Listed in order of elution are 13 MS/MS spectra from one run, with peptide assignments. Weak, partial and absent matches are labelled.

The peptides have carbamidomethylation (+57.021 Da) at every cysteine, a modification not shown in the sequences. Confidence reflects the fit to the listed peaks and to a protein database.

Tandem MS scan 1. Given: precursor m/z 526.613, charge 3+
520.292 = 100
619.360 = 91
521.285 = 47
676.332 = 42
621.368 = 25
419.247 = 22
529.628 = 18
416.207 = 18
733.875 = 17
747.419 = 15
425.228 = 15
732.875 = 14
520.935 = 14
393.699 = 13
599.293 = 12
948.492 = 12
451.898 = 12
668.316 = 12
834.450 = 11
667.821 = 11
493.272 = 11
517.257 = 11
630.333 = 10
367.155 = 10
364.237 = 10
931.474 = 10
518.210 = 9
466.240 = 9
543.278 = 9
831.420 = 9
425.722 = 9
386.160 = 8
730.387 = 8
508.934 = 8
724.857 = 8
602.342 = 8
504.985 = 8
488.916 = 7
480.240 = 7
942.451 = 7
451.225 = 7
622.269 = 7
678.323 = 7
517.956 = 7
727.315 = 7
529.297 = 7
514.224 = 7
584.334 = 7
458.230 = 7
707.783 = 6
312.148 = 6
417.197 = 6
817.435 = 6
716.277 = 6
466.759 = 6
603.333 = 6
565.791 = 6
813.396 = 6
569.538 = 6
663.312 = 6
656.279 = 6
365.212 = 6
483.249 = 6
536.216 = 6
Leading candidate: LLHEH(ox)NAQVTLMR
Match confidence: fairly confident
Close rivals: none in contention
Modified residues: oxidation on H5 | Measured neutral mass: 1576.817 Da
Ions assigned: 419.247 -> y3; 520.292 -> y4; 619.360 -> y5; 747.419 -> y6; 466.759 -> y8++; 543.278 -> y9++; 676.332 -> y11++; 451.225 -> y11+++; 732.875 -> y12++; 488.916 -> y12+++; 364.237 -> b3; 493.272 -> b4; 831.420 -> b7; 416.207 -> b7++; 480.240 -> b8++; 602.342 -> y5-NH3; 730.387 -> y6-NH3; 365.212 -> y6-H2O++; 599.293 -> y10-NH3++; 667.821 -> y11-NH3++; 813.396 -> b7-H2O; 942.451 -> b8-NH3; 520.935 -> precursor-NH3+++

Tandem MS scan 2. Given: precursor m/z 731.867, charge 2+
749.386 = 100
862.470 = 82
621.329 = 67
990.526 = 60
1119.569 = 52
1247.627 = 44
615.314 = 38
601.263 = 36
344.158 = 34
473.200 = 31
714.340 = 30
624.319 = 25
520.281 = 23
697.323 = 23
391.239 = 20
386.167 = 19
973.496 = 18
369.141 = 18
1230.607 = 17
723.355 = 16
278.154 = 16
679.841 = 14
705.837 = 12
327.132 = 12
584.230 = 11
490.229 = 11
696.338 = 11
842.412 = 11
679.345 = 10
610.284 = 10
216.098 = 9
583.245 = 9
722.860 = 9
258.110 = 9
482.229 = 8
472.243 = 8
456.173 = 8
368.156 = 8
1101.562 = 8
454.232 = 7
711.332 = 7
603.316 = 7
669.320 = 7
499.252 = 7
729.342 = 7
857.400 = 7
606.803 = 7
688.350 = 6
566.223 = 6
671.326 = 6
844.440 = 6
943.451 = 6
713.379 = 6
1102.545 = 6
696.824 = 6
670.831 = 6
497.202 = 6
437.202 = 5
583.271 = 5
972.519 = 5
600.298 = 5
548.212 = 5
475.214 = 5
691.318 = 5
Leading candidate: SQQEQIQTEIMK
Match confidence: confident
Close rivals: none in contention
Modified residues: none | From protein: Peptidase C1A papain C-terminal domain-containing protein (EDS130_LOCUS36979, A0A815LSA4) | Measured neutral mass: 1461.719 Da
Ions assigned: 278.154 -> y2; 391.239 -> y3; 520.281 -> y4; 621.329 -> y5; 749.386 -> y6; 862.470 -> y7; 990.526 -> y8; 1119.569 -> y9; 1247.627 -> y10; 624.319 -> y10++; 688.350 -> y11++; 216.098 -> b2; 344.158 -> b3; 473.200 -> b4; 601.263 -> b5; 714.340 -> b6; 943.451 -> b8; 603.316 -> y5-H2O; 972.519 -> y8-H2O; 973.496 -> y8-NH3; 1101.562 -> y9-H2O; 1102.545 -> y9-NH3; 1230.607 -> y10-NH3; 615.314 -> y10-H2O++; 679.345 -> y11-H2O++; 679.841 -> y11-NH3++; 327.132 -> b3-NH3; 456.173 -> b4-NH3; 583.245 -> b5-H2O; 584.230 -> b5-NH3; 696.338 -> b6-H2O; 697.323 -> b6-NH3; 722.860 -> precursor-H2O++; 723.355 -> precursor-NH3++; 258.110 -> internal QE; 368.156 -> internal QQE-H2O; 386.167 -> internal QQE; 472.243 -> internal IQTE; 499.252 -> internal QEQI

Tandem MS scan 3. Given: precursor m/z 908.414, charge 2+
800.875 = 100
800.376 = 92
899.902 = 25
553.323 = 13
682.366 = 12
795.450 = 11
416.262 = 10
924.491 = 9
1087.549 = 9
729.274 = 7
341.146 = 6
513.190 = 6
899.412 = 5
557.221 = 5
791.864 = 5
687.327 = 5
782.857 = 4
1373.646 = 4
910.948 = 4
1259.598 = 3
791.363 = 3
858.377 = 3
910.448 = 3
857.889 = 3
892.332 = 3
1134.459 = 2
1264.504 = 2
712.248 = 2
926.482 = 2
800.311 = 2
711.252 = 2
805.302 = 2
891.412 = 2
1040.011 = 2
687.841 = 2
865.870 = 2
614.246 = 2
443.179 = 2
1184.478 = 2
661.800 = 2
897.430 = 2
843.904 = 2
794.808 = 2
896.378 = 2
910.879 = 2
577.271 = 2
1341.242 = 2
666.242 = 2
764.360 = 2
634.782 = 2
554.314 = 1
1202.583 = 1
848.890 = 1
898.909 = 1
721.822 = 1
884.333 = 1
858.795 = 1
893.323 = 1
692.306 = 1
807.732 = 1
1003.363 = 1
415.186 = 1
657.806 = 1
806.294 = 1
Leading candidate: TDPENGDYELEHGAIR
Match confidence: confident
Close rivals: none in contention
Modified residues: none | Measured neutral mass: 1814.813 Da
Ions assigned: 416.262 -> y4; 553.323 -> y5; 682.366 -> y6; 795.450 -> y7; 924.491 -> y8; 1087.549 -> y9; 1202.583 -> y10; 1259.598 -> y11; 1373.646 -> y12; 687.327 -> y12++; 800.376 -> y14++; 857.889 -> y15++; 443.179 -> b4; 557.221 -> b5; 614.246 -> b6; 729.274 -> b7; 892.332 -> b8; 1134.459 -> b10; 791.363 -> y14-H2O++; 791.864 -> y14-NH3++; 848.890 -> y15-H2O++; 711.252 -> b7-H2O; 712.248 -> b7-NH3; 1003.363 -> b9-H2O; 415.186 -> a4; 899.412 -> precursor-H2O++; 899.902 -> precursor-NH3++; 341.146 -> internal PEN; 800.875 -> y14++ isotope

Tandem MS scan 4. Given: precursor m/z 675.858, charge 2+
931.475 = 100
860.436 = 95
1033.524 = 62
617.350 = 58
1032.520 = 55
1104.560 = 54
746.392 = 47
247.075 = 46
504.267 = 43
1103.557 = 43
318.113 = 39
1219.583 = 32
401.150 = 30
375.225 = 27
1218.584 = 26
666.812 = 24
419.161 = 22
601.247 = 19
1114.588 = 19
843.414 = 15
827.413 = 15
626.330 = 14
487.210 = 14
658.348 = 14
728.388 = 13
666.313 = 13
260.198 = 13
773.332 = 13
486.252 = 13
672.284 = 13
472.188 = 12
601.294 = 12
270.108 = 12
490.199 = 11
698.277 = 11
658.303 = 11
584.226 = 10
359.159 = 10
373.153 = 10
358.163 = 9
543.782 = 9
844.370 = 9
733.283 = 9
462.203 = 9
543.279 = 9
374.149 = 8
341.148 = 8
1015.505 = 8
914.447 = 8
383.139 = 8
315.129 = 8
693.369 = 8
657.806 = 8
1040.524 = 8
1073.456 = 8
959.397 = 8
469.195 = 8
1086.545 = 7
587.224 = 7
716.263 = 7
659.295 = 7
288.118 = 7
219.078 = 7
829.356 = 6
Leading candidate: VHAASINPIDWK
Match confidence: tentative
Close rivals: PSSSGRRQSM(ox)LK selected as M+1 (doubtful)
Measured neutral mass: 1349.701 Da
Ions assigned, taking the likeliest candidate: 658.348 -> y5; 1114.588 -> y10; 626.330 -> y11++; 693.369 -> b7
Further peaks fit a co-eluting peptide: MDATANELEDIK (2+, m/z 675.32): 247.075 -> b2; 260.198 -> y2; 318.113 -> b3; 375.225 -> y3; 419.161 -> b4; 490.199 -> b5; 504.267 -> y4; 617.350 -> y5; 733.283 -> b7; 746.392 -> y6; 860.436 -> y7; 931.475 -> y8; 1032.520 -> y9; 1103.557 -> y10; 1218.584 -> y11

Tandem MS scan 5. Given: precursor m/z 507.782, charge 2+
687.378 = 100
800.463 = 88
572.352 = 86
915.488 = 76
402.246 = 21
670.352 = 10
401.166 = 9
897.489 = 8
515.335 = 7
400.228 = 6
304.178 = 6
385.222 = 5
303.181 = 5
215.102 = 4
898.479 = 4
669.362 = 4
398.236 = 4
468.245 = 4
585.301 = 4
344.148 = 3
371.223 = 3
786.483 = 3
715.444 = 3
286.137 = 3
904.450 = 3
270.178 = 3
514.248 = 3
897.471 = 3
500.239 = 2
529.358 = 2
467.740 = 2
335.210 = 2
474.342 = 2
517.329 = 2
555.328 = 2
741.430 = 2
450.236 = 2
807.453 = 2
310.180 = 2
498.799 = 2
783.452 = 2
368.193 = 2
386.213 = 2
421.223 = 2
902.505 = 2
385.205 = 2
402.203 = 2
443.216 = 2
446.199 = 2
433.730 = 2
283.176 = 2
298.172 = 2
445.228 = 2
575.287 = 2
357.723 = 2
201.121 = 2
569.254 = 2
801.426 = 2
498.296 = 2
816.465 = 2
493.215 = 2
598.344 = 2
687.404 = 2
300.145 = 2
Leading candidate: VDLDGLVQR
Match confidence: confident
Close rivals: none in contention
Modified residues: none | Measured neutral mass: 1013.549 Da
Ions assigned: 303.181 -> y2; 402.246 -> y3; 515.335 -> y4; 572.352 -> y5; 687.378 -> y6; 800.463 -> y7; 915.488 -> y8; 215.102 -> b2; 443.216 -> b4; 500.239 -> b5; 385.222 -> y3-NH3; 498.296 -> y4-NH3; 555.328 -> y5-NH3; 669.362 -> y6-H2O; 670.352 -> y6-NH3; 897.471 -> y8-H2O; 898.479 -> y8-NH3; 310.180 -> b3-H2O; 286.137 -> internal LDG; 344.148 -> internal DLD; 385.205 -> internal DGLV; 401.166 -> internal DLDG

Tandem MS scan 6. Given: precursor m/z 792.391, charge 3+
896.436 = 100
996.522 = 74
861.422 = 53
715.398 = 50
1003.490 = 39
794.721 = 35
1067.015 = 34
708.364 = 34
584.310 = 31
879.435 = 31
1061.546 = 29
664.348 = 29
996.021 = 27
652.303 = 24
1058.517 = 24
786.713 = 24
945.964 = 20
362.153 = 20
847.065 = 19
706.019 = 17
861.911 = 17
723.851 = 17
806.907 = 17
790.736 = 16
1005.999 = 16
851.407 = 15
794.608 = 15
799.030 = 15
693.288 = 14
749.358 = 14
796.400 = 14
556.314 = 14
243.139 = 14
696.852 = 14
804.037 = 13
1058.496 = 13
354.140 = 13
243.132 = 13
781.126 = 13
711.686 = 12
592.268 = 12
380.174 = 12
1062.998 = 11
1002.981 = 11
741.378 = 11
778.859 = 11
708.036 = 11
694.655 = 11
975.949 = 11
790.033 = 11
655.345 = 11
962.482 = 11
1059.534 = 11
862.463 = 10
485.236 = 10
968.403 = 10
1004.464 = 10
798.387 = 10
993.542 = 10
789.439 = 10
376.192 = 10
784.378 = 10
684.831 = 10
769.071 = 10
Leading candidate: IEQNVADVDRDGALNINEFSR
Match confidence: fairly confident
Close rivals: none in contention
Modified residues: none | From protein: EF-hand domain-containing protein (EDS130_LOCUS31418, A0A815GE82) | Measured neutral mass: 2374.151 Da
Ions assigned: 652.303 -> y5; 879.435 -> y7; 896.436 -> y16++; 945.964 -> y17++; 1002.981 -> y18++; 1067.015 -> y19++; 711.686 -> y19+++; 243.132 -> b2; 485.236 -> b4; 584.310 -> b5; 655.345 -> b6; 861.422 -> y7-H2O; 1058.496 -> y19-NH3++; 786.713 -> precursor-NH3+++

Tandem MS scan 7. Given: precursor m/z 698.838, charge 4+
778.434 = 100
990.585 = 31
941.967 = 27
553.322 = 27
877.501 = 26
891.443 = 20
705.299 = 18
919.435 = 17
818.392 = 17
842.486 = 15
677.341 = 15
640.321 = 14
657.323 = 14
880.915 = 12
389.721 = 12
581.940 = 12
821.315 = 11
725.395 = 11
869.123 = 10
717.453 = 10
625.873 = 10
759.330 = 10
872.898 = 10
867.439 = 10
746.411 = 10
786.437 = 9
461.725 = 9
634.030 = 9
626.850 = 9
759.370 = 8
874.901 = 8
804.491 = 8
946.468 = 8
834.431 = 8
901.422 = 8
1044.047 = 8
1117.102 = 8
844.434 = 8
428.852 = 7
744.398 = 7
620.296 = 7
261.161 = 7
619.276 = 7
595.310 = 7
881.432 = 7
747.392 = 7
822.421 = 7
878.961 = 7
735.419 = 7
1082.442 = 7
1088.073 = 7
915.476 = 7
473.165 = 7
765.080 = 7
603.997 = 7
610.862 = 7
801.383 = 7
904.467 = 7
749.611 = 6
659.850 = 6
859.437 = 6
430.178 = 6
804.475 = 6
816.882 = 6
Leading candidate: KSWMDGLTIQDFNQHSEQNTSVVK
Match confidence: fairly confident
Close rivals: none in contention
Modified residues: none | Measured neutral mass: 2791.323 Da
Ions assigned: 904.467 -> y8; 759.370 -> y13++; 816.882 -> y14++; 880.915 -> y15++; 705.299 -> b6; 818.392 -> b7; 919.435 -> b8; 901.422 -> b15++; 620.296 -> y11-NH3++; 891.443 -> a8

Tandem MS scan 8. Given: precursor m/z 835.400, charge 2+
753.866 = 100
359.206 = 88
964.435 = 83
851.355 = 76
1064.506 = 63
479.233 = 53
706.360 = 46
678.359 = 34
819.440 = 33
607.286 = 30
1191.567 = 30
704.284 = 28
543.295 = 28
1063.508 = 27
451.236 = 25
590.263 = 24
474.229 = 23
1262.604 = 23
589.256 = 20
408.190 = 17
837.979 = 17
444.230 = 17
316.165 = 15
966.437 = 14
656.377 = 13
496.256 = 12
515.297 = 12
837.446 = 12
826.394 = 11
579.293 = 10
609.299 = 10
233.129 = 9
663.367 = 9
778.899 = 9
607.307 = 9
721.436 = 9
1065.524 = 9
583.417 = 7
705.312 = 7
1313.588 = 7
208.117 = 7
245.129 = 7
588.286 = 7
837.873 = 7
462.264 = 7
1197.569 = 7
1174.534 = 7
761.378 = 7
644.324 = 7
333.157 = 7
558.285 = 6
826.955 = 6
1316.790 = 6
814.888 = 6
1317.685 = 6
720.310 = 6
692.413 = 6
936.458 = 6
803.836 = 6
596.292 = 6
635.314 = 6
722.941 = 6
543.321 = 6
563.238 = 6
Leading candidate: YPFAQVIFDDDPSR
Match confidence: confident
Close rivals: none in contention
Modified residues: none | Measured neutral mass: 1668.785 Da
Ions assigned: 359.206 -> y3; 474.229 -> y4; 589.256 -> y5; 704.284 -> y6; 851.355 -> y7; 964.435 -> y8; 1063.508 -> y9; 1191.567 -> y10; 596.292 -> y10++; 1262.604 -> y11; 753.866 -> y13++; 408.190 -> b3; 479.233 -> b4; 607.286 -> b5; 706.360 -> b6; 819.440 -> b7; 245.129 -> y2-NH3; 1174.534 -> y10-NH3; 590.263 -> b5-NH3; 1064.506 -> b9-NH3; 233.129 -> a2; 451.236 -> a4; 579.293 -> a5; 678.359 -> a6; 826.394 -> precursor-H2O++; 316.165 -> internal PFA; 543.295 -> internal PFAQV; 656.377 -> internal PFAQVI

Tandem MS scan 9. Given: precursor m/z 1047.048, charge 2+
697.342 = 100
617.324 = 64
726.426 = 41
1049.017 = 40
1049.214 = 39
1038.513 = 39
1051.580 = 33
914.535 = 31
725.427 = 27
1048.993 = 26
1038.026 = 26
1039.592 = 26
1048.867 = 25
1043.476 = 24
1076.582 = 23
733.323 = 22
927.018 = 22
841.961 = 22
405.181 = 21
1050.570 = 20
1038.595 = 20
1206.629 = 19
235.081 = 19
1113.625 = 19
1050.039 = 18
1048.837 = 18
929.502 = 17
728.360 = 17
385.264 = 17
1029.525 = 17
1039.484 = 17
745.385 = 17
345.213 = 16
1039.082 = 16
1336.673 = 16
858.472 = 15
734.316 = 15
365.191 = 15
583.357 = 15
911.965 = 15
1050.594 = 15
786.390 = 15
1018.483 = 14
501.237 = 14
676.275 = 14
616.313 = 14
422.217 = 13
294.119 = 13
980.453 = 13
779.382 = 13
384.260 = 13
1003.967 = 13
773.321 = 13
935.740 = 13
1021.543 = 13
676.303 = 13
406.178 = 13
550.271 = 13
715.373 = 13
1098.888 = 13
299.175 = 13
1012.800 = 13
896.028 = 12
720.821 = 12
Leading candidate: NHIGQFPADADLNLLDIAR
Match confidence: fairly confident
Close rivals: none in contention
Modified residues: none | Measured neutral mass: 2092.081 Da
Ions assigned: 1113.625 -> y10; 365.191 -> b3; 422.217 -> b4; 550.271 -> b5; 697.342 -> b6; 980.453 -> b9; 235.081 -> b2-NH3; 405.181 -> b4-NH3; 1038.026 -> precursor-H2O++; 1038.513 -> precursor-NH3++

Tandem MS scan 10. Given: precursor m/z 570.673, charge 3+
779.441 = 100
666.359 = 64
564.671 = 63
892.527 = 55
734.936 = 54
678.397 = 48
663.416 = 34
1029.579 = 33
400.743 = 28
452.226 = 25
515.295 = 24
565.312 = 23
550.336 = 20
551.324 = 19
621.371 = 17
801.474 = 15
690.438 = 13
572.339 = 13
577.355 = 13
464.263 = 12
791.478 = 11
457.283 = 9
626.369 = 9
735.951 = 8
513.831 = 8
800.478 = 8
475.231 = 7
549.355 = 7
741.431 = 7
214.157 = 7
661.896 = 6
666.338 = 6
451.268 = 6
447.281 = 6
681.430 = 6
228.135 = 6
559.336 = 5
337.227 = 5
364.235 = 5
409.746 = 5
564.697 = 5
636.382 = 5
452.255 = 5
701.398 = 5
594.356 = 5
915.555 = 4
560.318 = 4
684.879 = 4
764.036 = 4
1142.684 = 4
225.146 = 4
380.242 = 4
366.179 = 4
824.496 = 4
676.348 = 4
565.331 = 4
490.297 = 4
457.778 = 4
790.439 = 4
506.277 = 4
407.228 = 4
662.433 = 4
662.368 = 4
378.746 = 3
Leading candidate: QLLNVLHIITLYNR
Match confidence: confident
Close rivals: none in contention
Modified residues: none | Measured neutral mass: 1708.997 Da
Ions assigned: 452.226 -> y3; 565.312 -> y4; 666.359 -> y5; 779.441 -> y6; 892.527 -> y7; 1029.579 -> y8; 515.295 -> y8++; 1142.684 -> y9; 621.371 -> y10++; 678.397 -> y11++; 734.936 -> y12++; 791.478 -> y13++; 681.430 -> b6; 409.746 -> b7++; 337.227 -> b3-H2O; 451.268 -> b4-H2O; 452.255 -> b4-NH3; 550.336 -> b5-H2O; 551.324 -> b5-NH3; 663.416 -> b6-H2O; 800.478 -> b7-H2O; 400.743 -> b7-H2O++; 457.283 -> b8-H2O++; 457.778 -> b8-NH3++; 513.831 -> b9-H2O++; 214.157 -> a2; 564.671 -> precursor-H2O+++; 228.135 -> internal LN; 364.235 -> internal LHI; 464.263 -> internal NVLH

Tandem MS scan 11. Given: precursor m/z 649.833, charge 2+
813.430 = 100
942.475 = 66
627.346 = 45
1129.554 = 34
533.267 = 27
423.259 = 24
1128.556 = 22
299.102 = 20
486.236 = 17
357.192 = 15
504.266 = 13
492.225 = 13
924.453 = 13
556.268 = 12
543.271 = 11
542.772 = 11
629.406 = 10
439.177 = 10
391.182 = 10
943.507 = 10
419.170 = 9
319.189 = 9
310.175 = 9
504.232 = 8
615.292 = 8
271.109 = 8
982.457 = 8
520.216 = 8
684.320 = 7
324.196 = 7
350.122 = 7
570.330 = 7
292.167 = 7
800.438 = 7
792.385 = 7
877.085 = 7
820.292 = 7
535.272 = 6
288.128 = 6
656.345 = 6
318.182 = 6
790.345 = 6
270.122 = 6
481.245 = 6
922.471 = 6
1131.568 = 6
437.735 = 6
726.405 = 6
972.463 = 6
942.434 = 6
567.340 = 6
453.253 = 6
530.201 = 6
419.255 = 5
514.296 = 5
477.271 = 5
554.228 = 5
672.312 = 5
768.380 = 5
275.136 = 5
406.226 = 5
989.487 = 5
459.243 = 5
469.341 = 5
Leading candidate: GIWEWGFLYK
Match confidence: confident
Close rivals: none in contention
Modified residues: none | Measured neutral mass: 1297.651 Da
Ions assigned: 310.175 -> y2; 423.259 -> y3; 570.330 -> y4; 627.346 -> y5; 813.430 -> y6; 942.475 -> y7; 1128.556 -> y8; 357.192 -> b3; 486.236 -> b4; 672.312 -> b5; 989.487 -> b8; 292.167 -> y2-H2O; 406.226 -> y3-NH3; 924.453 -> y7-H2O; 556.268 -> y8-NH3++; 318.182 -> internal GFL; 481.245 -> internal GFLY; 520.216 -> internal EWGF; 615.292 -> internal IWEW

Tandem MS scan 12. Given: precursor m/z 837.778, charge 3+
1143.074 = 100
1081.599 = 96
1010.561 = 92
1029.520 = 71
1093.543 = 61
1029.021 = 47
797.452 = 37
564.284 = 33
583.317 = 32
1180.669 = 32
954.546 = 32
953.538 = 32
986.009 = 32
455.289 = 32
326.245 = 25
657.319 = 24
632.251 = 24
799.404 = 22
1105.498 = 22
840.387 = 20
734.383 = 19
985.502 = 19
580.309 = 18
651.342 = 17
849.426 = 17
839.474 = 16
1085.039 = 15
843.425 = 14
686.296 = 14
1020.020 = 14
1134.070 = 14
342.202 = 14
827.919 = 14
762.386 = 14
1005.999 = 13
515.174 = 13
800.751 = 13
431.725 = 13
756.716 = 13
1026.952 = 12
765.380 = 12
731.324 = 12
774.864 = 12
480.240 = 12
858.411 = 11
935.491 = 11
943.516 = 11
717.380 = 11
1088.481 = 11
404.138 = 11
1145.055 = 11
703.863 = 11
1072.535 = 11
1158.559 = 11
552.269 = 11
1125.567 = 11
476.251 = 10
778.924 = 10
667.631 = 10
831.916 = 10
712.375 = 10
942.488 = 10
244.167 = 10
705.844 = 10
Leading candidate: IIVESSNDVCTIVAGGVTLHEAVK
Match confidence: fairly confident
Close rivals: none in contention
Modified residues: only the fixed ones | From protein: transketolase (XAT740_LOCUS20457, A0A814S290) | Measured neutral mass: 2510.312 Da
Ions assigned: 583.317 -> y5; 797.452 -> y7; 953.538 -> y9; 1010.561 -> y10; 1081.599 -> y11; 1180.669 -> y12; 985.502 -> y19++; 1029.021 -> y20++; 1093.543 -> y21++; 1143.074 -> y22++; 762.386 -> y22+++; 326.245 -> b3; 455.289 -> b4; 858.411 -> b8; 1020.020 -> y20-H2O++; 1085.039 -> y21-NH3++; 1134.070 -> y22-H2O++; 342.202 -> internal IVE; 404.138 -> internal SSND; 954.546 -> y9 isotope; 986.009 -> y19++ isotope; 1029.520 -> y20++ isotope

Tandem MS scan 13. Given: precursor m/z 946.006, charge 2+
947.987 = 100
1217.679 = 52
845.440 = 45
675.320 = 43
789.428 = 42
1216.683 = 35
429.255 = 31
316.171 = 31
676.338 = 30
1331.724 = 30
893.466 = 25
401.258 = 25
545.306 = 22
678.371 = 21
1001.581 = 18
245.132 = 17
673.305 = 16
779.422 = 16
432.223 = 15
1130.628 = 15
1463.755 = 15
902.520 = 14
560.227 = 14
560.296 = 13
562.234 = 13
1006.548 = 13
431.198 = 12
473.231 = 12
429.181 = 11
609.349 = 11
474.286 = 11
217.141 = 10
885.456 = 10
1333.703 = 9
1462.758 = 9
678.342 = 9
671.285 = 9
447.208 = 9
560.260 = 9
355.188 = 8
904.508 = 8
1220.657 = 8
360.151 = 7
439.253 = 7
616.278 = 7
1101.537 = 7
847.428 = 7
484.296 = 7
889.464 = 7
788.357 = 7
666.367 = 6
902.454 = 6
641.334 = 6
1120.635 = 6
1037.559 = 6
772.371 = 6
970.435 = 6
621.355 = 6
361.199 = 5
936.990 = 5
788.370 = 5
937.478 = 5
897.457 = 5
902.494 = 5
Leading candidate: LMAIMDPLLNTGFLWR
Match confidence: confident
Close rivals: none in contention
Modified residues: none | Measured neutral mass: 1889.997 Da
Ions assigned: 361.199 -> y2; 474.286 -> y3; 621.355 -> y4; 678.371 -> y5; 779.422 -> y6; 893.466 -> y7; 1006.548 -> y8; 1216.683 -> y10; 1331.724 -> y11; 666.367 -> y11++; 1462.758 -> y12; 889.464 -> y15++; 245.132 -> b2; 316.171 -> b3; 429.255 -> b4; 560.296 -> b5; 675.320 -> b6; 772.371 -> b7; 885.456 -> b8; 217.141 -> a2; 401.258 -> a4; 936.990 -> precursor-H2O++; 431.198 -> internal AIMD; 447.208 -> internal MAIM; 1217.679 -> y10 isotope; 1463.755 -> y12 isotope
Further peaks fit a co-eluting peptide: AEPMMISEVLLMLEQR (2+, m/z 945.49): 429.181 -> b4; 432.223 -> y3; 545.306 -> y4; 673.305 -> b6; 789.428 -> y6; 902.520 -> y7; 1001.581 -> y8; 1101.537 -> b10; 1130.628 -> y9

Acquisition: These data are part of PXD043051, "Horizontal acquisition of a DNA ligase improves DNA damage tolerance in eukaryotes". Sample organism: Adineta vaga. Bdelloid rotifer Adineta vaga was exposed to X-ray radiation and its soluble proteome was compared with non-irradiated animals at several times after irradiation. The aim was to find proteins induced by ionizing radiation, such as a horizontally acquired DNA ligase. The peptides come from proteins digested with trypsin. Spectra were acquired on timsTOF Pro.